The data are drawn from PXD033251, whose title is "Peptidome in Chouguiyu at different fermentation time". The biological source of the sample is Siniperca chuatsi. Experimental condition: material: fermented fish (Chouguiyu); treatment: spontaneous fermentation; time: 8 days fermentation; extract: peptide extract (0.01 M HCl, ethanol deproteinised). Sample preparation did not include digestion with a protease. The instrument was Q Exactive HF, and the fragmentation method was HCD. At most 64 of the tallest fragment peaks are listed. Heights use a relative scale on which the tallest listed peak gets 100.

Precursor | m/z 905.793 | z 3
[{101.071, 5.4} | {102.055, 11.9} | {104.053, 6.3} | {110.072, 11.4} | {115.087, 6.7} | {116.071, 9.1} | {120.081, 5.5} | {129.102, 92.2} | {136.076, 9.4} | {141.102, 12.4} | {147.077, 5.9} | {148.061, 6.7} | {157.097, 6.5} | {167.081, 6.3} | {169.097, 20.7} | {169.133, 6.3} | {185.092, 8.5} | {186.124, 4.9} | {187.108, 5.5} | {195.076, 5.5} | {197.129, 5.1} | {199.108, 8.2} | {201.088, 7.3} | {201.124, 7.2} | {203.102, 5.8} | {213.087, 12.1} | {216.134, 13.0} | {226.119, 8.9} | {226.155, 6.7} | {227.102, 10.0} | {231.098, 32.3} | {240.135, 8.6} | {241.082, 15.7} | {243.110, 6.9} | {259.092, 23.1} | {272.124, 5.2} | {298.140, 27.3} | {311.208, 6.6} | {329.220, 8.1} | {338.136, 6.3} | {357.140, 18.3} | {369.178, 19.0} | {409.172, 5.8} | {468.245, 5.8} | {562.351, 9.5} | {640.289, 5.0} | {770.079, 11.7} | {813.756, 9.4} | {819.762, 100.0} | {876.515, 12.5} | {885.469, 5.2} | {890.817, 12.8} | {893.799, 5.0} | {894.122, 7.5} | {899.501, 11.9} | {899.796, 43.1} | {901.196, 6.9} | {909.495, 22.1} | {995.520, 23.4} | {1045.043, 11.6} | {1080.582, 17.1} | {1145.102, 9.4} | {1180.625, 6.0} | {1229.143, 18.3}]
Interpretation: EEPAEAVGDWRKNIEDKADRKKM
Confidence: probable
Mods: none
Share of listed intensity explained: 50%
Neutral mass: 2714.357 Da
Order not fixed by the main ion series: G8-D9, W10-D16, K17-D19, R20-M23
Fragment annotation:
562.351: y4
876.515: y7
909.495: y14^2
995.520: y16^2
1045.043: y17^2
1080.582: y18^2
1145.102: y19^2
1180.625: y20^2
1229.143: y21^2
819.762: y21^3
259.092: b2
241.082: b2-H2O
338.136: b3-H2O
409.172: b4-H2O
102.055: a1
231.098: a2
899.796: prec-H2O^3
272.124: internal AEA
298.140: internal EPA
369.178: internal PAEA
468.245: internal PAEAV
104.053: immonium M